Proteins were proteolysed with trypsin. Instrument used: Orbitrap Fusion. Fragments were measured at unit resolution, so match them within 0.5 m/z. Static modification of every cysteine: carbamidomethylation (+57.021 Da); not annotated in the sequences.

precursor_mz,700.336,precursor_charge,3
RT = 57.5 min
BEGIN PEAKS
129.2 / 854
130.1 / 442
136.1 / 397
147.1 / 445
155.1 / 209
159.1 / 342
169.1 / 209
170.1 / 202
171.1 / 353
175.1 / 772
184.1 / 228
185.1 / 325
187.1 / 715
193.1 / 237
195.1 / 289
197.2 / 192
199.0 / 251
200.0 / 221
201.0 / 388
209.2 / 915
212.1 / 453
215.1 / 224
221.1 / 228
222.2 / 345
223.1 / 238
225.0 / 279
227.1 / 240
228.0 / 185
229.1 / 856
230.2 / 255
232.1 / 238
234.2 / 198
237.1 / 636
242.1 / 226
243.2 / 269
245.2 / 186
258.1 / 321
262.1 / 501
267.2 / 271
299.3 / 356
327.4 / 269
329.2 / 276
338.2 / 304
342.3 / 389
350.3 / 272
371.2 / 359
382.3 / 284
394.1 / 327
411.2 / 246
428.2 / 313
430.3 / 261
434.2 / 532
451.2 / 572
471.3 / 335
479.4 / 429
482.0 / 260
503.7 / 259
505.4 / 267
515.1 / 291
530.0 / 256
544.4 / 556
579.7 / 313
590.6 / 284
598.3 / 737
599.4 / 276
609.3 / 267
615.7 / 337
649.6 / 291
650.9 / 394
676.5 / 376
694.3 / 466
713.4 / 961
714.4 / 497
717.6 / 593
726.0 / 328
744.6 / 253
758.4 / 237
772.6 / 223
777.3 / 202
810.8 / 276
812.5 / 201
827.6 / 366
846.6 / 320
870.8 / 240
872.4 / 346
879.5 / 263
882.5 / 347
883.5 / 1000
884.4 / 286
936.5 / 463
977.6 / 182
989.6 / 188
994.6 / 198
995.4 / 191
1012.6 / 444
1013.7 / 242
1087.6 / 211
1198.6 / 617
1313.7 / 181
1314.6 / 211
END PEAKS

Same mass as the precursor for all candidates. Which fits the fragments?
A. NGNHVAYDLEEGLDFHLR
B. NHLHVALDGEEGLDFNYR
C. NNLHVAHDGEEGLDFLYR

The answer is C.

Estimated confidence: 99%
Peaks accounted for: y(7) (883.5), y(5) (713.4), b(2) (229.1), y(1) (175.1), y(4) (598.3), y(10) (1198.6), y(3) (451.2), b(10)++ (544.4), y(5) 13C (714.4), y(8) (1012.6), immonium Y (136.1), b(3) (342.3), a(2) (201.0), y(12)++ (726.0), y(2) (338.2), y(14)++ (810.8), y(4) 13C (599.4), y(15)++ (879.5), y(8) 13C (1013.7), a(7) (758.4), b(10) (1087.6), y(11) (1313.7)